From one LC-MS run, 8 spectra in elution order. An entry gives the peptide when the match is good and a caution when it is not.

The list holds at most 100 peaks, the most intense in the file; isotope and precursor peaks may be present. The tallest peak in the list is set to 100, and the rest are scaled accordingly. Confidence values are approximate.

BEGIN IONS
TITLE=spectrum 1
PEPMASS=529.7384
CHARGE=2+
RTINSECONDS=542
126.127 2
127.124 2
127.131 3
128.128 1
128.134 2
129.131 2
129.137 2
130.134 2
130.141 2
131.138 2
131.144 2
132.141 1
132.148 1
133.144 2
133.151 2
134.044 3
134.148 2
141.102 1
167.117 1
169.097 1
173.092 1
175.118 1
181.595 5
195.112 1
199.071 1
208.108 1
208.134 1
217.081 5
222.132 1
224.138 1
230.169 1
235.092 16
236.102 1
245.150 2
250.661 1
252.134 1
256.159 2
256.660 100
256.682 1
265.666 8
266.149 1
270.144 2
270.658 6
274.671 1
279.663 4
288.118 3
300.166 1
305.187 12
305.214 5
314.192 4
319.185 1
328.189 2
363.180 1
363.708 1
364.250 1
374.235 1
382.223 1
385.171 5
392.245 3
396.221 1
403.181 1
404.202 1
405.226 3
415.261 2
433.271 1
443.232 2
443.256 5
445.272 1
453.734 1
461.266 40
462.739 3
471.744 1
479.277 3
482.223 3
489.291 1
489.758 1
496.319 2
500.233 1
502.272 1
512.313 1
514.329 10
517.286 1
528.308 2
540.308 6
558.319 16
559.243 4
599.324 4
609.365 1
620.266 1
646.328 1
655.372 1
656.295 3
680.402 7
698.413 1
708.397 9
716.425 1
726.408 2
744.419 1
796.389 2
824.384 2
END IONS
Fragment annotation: 235.092 y2; 403.181 y4; 500.233 y5; 392.245 b1; 559.243 b2; 656.295 b3; 824.384 b5; 217.081 y2-H2O; 288.118 y3-H2O; 385.171 y4-H2O; 482.223 y5-H2O; 461.266 b2-H3PO4; 558.319 b3-H3PO4; 655.372 b4-H3PO4; 726.408 b5-H3PO4; 364.250 a1; 796.389 a5; 252.134 PAT-H2O internal; 266.149 PPA internal; 270.144 PAT internal; 305.214 cleaved tag; 126.127 reporter ion; 127.124 reporter ion; 127.131 reporter ion; 128.128 reporter ion; 128.134 reporter ion; 129.131 reporter ion; 129.137 reporter ion; 130.134 reporter ion; 130.141 reporter ion; 131.138 reporter ion; 131.144 reporter ion; 132.141 reporter ion; 132.148 reporter ion; 133.144 reporter ion; 133.151 reporter ion; 134.148 reporter ion
Sequence: [TMTpro]-SS[Phospho]PPATD
ID confidence: 0.98
Elemental formula: C35[13C]7H69N8[15N]2O19P
Precursor mass error: -2.9 ppm
Source protein: UBX domain-containing protein 1 (Ubxn1, Q922Y1)

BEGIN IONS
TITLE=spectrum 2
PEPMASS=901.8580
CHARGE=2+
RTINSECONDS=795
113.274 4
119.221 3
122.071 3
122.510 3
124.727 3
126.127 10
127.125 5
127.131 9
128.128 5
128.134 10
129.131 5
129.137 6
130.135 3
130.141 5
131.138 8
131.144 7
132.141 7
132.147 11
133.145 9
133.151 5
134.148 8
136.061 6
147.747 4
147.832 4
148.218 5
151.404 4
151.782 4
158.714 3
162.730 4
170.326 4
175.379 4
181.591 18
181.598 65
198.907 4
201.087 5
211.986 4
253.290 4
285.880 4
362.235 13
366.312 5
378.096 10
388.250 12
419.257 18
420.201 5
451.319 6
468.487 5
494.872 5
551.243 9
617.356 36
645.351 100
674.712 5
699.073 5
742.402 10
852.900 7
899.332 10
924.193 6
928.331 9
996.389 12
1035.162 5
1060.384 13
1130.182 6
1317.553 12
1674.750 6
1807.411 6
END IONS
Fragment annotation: 362.235 b1; 419.257 b2; 645.351 b4; 742.402 b5; 1060.384 y10-H3PO4; 617.356 a4; 378.096 M[Oxidation]DD internal; 126.127 reporter ion; 127.125 reporter ion; 127.131 reporter ion; 128.128 reporter ion; 128.134 reporter ion; 129.131 reporter ion; 129.137 reporter ion; 130.135 reporter ion; 130.141 reporter ion; 131.138 reporter ion; 131.144 reporter ion; 132.141 reporter ion; 132.147 reporter ion; 133.145 reporter ion; 133.151 reporter ion; 134.148 reporter ion
Sequence: [TMTpro]-GGPEPPAS[Phospho]SEM[Oxidation]DDN
ID confidence: 0.25
Alternative assignments: [TMTpro]-GGPEPPASS[Phospho]EM[Oxidation]DDN (0.20)
Positional isomers that this scan does not fully resolve.

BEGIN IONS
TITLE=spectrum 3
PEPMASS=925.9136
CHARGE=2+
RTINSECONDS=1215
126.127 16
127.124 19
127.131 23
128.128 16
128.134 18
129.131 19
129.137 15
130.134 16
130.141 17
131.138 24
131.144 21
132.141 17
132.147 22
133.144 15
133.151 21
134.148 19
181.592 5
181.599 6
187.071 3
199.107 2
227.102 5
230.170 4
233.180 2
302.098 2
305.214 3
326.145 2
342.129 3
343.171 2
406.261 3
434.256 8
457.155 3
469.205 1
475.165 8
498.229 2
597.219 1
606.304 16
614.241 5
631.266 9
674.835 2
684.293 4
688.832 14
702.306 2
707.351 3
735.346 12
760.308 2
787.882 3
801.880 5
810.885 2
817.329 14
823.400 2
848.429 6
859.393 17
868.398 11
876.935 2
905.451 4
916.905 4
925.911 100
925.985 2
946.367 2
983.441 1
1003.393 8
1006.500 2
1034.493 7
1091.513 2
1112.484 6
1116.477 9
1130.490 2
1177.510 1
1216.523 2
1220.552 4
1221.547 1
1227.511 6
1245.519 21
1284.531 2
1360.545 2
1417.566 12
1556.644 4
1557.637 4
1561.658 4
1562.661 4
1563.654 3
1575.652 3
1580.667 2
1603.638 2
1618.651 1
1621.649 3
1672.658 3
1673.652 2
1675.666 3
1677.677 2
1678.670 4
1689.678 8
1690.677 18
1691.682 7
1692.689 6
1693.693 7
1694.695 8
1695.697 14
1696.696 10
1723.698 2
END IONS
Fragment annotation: 475.165 y4; 631.266 y5; 760.308 y6; 817.329 y7; 946.367 y8; 1003.393 y9; 1116.477 y10; 1245.519 y11; 1360.545 y12; 1417.566 y13; 434.256 b1; 606.304 b3; 735.346 b4; 848.429 b5; 905.451 b6; 1034.493 b7; 1091.513 b8; 1220.552 b9; 688.832 b10++; 801.880 b12++; 859.393 b13++; 457.155 y4-H2O; 614.241 y5-NH3; 1227.511 y11-H2O; 406.261 a1; 707.351 a4; 1006.500 a7; 916.905 precursor-H2O++; 925.911 precursor++; 187.071 GE internal; 199.107 PE-CO internal; 227.102 PE internal; 302.098 GDE internal; 342.129 PED internal; 343.171 GER internal; 498.229 RPED internal; 305.214 cleaved tag; 126.127 reporter ion; 127.124 reporter ion; 127.131 reporter ion; 128.128 reporter ion; 128.134 reporter ion; 129.131 reporter ion; 129.137 reporter ion; 130.134 reporter ion; 130.141 reporter ion; 131.138 reporter ion; 131.144 reporter ion; 132.141 reporter ion; 132.147 reporter ion; 133.144 reporter ion; 133.151 reporter ion; 134.148 reporter ion; 1221.547 b9 iso1
Sequence: [TMTpro]-EGDELGEGERPEDD
ID confidence: 0.99
Elemental formula: C68[13C]7H116N18[15N]2O34
Precursor mass error: -0.6 ppm
Source protein: Caveolae-associated protein 1 (Cavin1, O54724)

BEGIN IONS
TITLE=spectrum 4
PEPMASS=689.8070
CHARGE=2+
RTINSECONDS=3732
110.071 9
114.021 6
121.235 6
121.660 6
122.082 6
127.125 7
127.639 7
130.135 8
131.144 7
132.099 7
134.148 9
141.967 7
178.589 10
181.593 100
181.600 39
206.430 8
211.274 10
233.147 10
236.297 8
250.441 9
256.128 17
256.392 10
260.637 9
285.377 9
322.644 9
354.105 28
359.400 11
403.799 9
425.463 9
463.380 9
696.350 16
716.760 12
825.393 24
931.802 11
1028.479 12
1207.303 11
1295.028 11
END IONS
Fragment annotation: 696.350 b3; 825.393 b4; 256.128 y3-H2O; 127.125 reporter ion; 130.135 reporter ion; 131.144 reporter ion; 134.148 reporter ion
Sequence: [TMTpro]-EFDELS[Phospho]PSA
ID confidence: 0.25
Alternative assignments: [TMTpro]-EFDELSPS[Phospho]A (0.25)
Positional isomers that this scan does not fully resolve.

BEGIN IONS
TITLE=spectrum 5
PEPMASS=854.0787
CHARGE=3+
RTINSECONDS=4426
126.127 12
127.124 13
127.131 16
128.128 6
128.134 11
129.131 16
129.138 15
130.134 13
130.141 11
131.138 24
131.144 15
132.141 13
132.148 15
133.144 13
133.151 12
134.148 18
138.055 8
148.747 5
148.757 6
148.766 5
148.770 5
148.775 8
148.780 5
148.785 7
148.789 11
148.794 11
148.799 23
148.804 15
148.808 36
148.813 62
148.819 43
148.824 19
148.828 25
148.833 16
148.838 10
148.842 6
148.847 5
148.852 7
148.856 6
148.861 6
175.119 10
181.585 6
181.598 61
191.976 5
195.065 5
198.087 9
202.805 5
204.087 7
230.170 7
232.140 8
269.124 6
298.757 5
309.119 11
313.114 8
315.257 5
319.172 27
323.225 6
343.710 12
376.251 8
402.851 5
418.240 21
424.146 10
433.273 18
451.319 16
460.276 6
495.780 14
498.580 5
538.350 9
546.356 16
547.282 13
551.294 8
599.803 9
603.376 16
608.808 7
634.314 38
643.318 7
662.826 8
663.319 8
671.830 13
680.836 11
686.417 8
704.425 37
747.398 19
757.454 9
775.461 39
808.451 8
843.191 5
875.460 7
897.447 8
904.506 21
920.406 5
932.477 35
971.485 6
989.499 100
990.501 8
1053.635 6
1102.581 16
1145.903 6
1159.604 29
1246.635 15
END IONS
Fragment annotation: 175.119 y1; 232.140 y2; 319.172 y3; 418.240 y4; 547.282 y5; 634.314 y6; 747.398 y7; 875.460 y8; 932.477 y9; 989.499 y10; 1102.581 y11; 1159.604 y12; 1246.635 y13; 376.251 b1; 433.273 b2; 546.356 b3; 603.376 b4; 704.425 b5; 775.461 b6; 904.506 b7; 971.485 y10-H2O; 686.417 b5-H2O; 757.454 b6-H2O; 126.127 reporter ion; 127.124 reporter ion; 127.131 reporter ion; 128.128 reporter ion; 128.134 reporter ion; 129.131 reporter ion; 129.138 reporter ion; 130.134 reporter ion; 130.141 reporter ion; 131.138 reporter ion; 131.144 reporter ion; 132.141 reporter ion; 132.148 reporter ion; 133.144 reporter ion; 133.151 reporter ion; 134.148 reporter ion; 990.501 y10 iso1
Sequence: [TMTpro]-AGLGTAES[Phospho]QN[Deamidated]SGLGGQLSEVSGR
ID confidence: 0.90
Elemental formula: C95[13C]7H172N29[15N]2O43P
Precursor mass error: +0.2 ppm
Source protein: Synaptopodin 2-like protein (Synpo2l, Q8BWB1)

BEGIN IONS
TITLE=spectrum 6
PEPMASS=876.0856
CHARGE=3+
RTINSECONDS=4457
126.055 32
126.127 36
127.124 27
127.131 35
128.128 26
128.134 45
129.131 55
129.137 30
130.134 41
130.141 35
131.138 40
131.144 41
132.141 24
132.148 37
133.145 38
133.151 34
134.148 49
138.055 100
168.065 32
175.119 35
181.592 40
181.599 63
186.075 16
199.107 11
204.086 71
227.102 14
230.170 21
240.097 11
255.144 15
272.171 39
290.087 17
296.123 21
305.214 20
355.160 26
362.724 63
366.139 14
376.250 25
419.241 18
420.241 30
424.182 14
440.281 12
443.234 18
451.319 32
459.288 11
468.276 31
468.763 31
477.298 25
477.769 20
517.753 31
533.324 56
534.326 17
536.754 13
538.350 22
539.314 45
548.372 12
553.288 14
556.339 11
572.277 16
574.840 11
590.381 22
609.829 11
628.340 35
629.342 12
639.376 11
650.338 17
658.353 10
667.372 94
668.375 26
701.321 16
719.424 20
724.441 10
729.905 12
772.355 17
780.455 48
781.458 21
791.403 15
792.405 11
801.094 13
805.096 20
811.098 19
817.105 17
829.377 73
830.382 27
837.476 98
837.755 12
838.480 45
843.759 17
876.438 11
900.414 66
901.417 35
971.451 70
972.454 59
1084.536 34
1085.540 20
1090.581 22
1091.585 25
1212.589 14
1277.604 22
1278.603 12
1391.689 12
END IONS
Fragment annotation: 175.119 y1; 272.171 y2; 443.234 y5; 572.277 y6; 701.321 y7; 772.355 y8; 829.377 y9; 900.414 y10; 971.451 y11; 1084.536 y12; 1212.589 y13; 468.276 b1; 539.314 b2; 667.372 b3; 780.455 b4; 837.476 b5; 255.144 y2-NH3; 1090.581 b8-H3PO4; 440.281 a1; 639.376 a3; 355.160 PEQ internal; 305.214 cleaved tag; 126.127 reporter ion; 127.124 reporter ion; 127.131 reporter ion; 128.128 reporter ion; 128.134 reporter ion; 129.131 reporter ion; 129.137 reporter ion; 130.134 reporter ion; 130.141 reporter ion; 131.138 reporter ion; 131.144 reporter ion; 132.141 reporter ion; 132.148 reporter ion; 133.145 reporter ion; 133.151 reporter ion; 134.148 reporter ion; 668.375 b3 iso1; 781.458 b4 iso1; 830.382 y9 iso1; 838.480 b5 iso1; 901.417 y10 iso1; 972.454 y11 iso1; 1085.540 y12 iso1; 1091.585 b8-H3PO4 iso1
Sequence: [TMTpro]-YAQLGPSS[Phospho]PEQLAAGAEEGGGPR
ID confidence: 0.98
Elemental formula: C103[13C]7H174N29[15N]2O41P
Precursor mass error: -1.8 ppm
Source protein: Transcriptional regulator protein Pur-beta (Purb, O35295)

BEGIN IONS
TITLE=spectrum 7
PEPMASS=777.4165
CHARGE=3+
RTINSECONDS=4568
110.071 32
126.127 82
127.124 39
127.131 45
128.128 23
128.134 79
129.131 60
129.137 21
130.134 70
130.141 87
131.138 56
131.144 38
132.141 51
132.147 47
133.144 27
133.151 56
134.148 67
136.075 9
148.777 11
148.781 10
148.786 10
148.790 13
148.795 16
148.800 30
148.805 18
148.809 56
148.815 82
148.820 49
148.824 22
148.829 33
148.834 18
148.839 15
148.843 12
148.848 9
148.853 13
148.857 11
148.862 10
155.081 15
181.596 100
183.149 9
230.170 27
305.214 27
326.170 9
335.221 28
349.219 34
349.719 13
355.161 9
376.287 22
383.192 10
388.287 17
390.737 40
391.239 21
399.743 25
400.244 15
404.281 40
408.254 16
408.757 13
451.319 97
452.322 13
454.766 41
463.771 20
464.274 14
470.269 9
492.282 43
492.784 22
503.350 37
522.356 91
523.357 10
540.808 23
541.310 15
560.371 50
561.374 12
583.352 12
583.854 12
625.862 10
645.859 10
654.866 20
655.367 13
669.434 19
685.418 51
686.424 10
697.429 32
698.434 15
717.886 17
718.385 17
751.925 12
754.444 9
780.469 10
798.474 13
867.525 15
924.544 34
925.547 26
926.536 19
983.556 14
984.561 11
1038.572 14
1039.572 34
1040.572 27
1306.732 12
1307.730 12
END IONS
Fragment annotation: 451.319 y1; 522.356 y2; 685.418 y3; 404.281 b1; 503.350 b2; 560.371 b3; 697.429 b4; 349.219 b4++; 798.474 b5; 399.743 b5++; 926.536 b6; 463.771 b6++; 983.556 b7; 492.282 b7++; 540.808 b8++; 654.866 b10++; 867.525 y5-H3PO4; 924.544 y6-H3PO4; 1039.572 y7-H3PO4; 1306.732 y10-H3PO4; 780.469 b5-H2O; 390.737 b5-H2O++; 454.766 b6-H2O++; 645.859 b10-H2O++; 717.886 b12-H3PO4++; 376.287 a1; 669.434 a4; 155.081 GP internal; 326.170 PLD internal; 383.192 GPLD internal; 110.071 imm. H; 136.075 imm. Y; 305.214 cleaved tag; 126.127 reporter ion; 127.124 reporter ion; 127.131 reporter ion; 128.128 reporter ion; 128.134 reporter ion; 129.131 reporter ion; 129.137 reporter ion; 130.134 reporter ion; 130.141 reporter ion; 131.138 reporter ion; 131.144 reporter ion; 132.141 reporter ion; 132.147 reporter ion; 133.144 reporter ion; 133.151 reporter ion; 134.148 reporter ion; 349.719 b4++ iso1; 391.239 b5-H2O++ iso1; 400.244 b5++ iso1; 452.322 y1 iso1; 464.274 b6++ iso1; 492.784 b7++ iso1; 523.357 y2 iso1; 541.310 b8++ iso1; 561.374 b3 iso1; 655.367 b10++ iso1; 686.424 y3 iso1; 698.434 b4 iso1; 718.385 b12-H3PO4++ iso1; 925.547 y6-H3PO4 iso1; 984.561 b7 iso1; 1040.572 y7-H3PO4 iso1; 1307.730 y10-H3PO4 iso1
Sequence: [TMTpro]-VVGHTQGPLDGS[Phospho]LYAK[TMTpro]
ID confidence: 0.99
Elemental formula: C89[13C]14H167N22[15N]4O32P
Precursor mass error: -2.2 ppm
Source protein: Tensin-1 (Tns1, E9Q0S6)

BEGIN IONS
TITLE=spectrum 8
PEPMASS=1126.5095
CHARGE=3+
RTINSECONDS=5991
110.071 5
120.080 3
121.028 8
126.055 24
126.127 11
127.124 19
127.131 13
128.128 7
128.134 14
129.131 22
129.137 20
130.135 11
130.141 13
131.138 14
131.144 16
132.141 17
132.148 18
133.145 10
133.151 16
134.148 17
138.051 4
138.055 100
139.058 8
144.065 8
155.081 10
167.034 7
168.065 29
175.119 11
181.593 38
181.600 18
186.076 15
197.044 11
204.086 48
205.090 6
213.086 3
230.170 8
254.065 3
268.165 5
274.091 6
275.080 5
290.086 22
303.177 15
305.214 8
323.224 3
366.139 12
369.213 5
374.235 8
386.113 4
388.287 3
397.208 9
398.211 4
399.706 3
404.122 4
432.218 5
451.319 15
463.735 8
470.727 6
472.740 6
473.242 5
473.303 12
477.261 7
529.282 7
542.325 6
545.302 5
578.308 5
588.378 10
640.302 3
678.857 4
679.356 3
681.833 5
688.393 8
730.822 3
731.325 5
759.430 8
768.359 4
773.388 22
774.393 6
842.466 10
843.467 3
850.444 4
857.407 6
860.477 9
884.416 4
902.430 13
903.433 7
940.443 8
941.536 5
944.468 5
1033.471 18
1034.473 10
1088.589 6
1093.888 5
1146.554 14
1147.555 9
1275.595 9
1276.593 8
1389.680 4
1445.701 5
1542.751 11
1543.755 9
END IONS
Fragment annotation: 175.119 y1; 303.177 y2; 432.218 y3; 545.302 y4; 773.388 y7; 902.430 y8; 1033.471 y9; 1146.554 y10; 1275.595 y11; 1445.701 y13; 1542.751 y14; 857.407 b5; 884.416 y8-H2O; 473.303 b2-H3PO4; 640.302 b3-H2O; 688.393 b4-H3PO4; 768.359 b4-H2O; 759.430 b5-H3PO4; 860.477 b6-H3PO4; 940.443 b6-H2O; 1088.589 b8-H3PO4; 268.165 PGL internal; 386.113 ENC[Carbamidomethyl]-H2O internal; 397.208 PGLE internal; 404.122 ENC[Carbamidomethyl] internal; 305.214 cleaved tag; 126.127 reporter ion; 127.124 reporter ion; 127.131 reporter ion; 128.128 reporter ion; 128.134 reporter ion; 129.131 reporter ion; 129.137 reporter ion; 130.135 reporter ion; 130.141 reporter ion; 131.138 reporter ion; 131.144 reporter ion; 132.141 reporter ion; 132.148 reporter ion; 133.145 reporter ion; 133.151 reporter ion; 134.148 reporter ion; 398.211 PGLE internal iso1; 774.393 y7 iso1; 903.433 y8 iso1; 1034.473 y9 iso1; 1147.555 y10 iso1; 1276.593 y11 iso1; 1543.755 y14 iso1
Sequence: [TMTpro]-S[Phospho]VSQATVENC[Carbamidomethyl]MENPGLELMEGGNLEQR via the M+1 peak
ID confidence: 0.98
Elemental formula: C128[13C]7H224N37[15N]2O53PS3
Source protein: Sodium/nucleoside cotransporter 2 (Slc28a2, O88627)

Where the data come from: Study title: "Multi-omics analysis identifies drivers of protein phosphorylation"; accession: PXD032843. The sample analysed here came from Mus musculus. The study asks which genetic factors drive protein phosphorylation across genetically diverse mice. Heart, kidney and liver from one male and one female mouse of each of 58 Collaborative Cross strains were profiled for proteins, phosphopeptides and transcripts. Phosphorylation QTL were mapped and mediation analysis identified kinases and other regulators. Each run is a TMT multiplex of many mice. Recorded for this sample: strain: Collaborative Cross strains (mixed in multiplex); material: heart; treatment: fasted 6 hours; extract: Fe-NTA phosphopeptide enrichment; multiplexed samples: male and female mice of 58 Collaborative Cross strains plus pooled reference. Peptides were produced with trypsin as the protease. Precursors were fragmented using HCD.